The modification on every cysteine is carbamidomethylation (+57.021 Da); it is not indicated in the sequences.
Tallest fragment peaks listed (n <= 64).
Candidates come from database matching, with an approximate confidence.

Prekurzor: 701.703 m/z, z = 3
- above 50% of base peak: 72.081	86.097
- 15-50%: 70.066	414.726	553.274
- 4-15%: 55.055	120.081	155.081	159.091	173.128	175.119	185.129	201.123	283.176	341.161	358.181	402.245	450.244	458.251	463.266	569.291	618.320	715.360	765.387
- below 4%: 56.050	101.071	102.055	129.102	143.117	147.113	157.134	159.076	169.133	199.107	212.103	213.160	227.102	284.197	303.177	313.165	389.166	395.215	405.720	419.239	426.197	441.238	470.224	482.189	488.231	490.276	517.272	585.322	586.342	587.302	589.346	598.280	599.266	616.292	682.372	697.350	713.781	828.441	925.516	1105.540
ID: QSVSDVVIAVPGWFTDVQR
Confidence in the match: 0.99
Lower-ranked matches: none found
Chemical formula: C95H147N25O29
Backbone bonds with an ion: 10 of 18
Species: Cryptococcus neoformans
Measured neutral mass: 2102.087 Da
Residues the ladder does not order: Q1-V6, A9-V10, P11-W13
What each peak is:
- imm. P, 70.066
- imm. V, 72.081
- imm. L/I, 86.097
- a1, 101.071
- imm. F, 120.081
- internal PG, 155.081
- internal IA-CO, 157.134
- imm. W, 159.091
- y1, 175.119
- internal IA, 185.129
- internal VI, 213.160
- internal VIA, 284.197
- y2, 303.177
- internal PGW, 341.161
- internal SVSD, 389.166
- y3, 402.245
- internal PGWF, 488.231
- y4, 517.272
- y9++, 553.274
- b6-H2O, 598.280
- b6-NH3, 599.266
- b6, 616.292
- y5, 618.320
- b7-H2O, 697.350
- b7, 715.360
- y6, 765.387
- b8, 828.441
- y9, 1105.540
Likely also present: GGPVDISHSDLVPELKPWR, 3+, precursor 701.37. Ions: b3 212.103, b5 426.197, y3 458.251, y4 586.342

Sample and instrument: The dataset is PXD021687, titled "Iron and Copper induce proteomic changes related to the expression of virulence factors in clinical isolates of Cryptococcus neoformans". Taxonomy: Cryptococcus neoformans VNI. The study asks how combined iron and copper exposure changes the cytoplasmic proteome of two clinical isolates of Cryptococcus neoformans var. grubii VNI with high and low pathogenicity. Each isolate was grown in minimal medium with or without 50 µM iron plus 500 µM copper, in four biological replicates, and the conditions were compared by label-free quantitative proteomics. Conditions of this sample: strain: clinical isolate 2807 (VNI); material: cytoplasmic protein extract of yeast cells; medium: minimal medium. Protease for the digest: trypsin. Acquisition was done on Q Exactive HF.